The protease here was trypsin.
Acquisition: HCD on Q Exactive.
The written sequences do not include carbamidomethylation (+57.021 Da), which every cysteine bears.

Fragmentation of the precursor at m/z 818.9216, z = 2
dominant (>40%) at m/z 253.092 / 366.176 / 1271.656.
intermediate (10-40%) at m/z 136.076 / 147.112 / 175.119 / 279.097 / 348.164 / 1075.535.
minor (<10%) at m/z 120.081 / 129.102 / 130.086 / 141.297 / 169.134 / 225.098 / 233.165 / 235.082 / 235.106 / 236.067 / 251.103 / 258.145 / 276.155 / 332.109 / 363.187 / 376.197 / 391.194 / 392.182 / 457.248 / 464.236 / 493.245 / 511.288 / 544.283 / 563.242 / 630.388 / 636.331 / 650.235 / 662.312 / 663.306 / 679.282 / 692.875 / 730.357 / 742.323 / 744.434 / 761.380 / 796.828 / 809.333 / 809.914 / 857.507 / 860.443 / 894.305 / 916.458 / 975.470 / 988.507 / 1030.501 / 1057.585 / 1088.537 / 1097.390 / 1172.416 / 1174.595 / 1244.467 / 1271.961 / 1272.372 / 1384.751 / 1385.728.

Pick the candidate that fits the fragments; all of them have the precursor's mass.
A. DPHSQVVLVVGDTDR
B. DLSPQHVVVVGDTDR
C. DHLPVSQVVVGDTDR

C
How many b and y ions does each candidate match? 5 for A, 6 for B and 15 for C.

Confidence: very high, 99%
Matched peaks: 175.119 y1, 225.098 a2, 235.082 b2-18, 253.092 b2, 332.109 internal-DTD, 348.164 b3-18, 366.176 b3, 391.194 y3, 511.288 internal-PVSQV, 544.283 b5-18, 563.242 y5, 636.331 y12^2+, 662.312 y6, 692.875 y13^2+, 761.380 y7, 809.914 prec-18^2+, 860.443 y8, 988.507 y9, 1075.535 y10, 1174.595 y11, 1271.656 y12, 1384.751 y13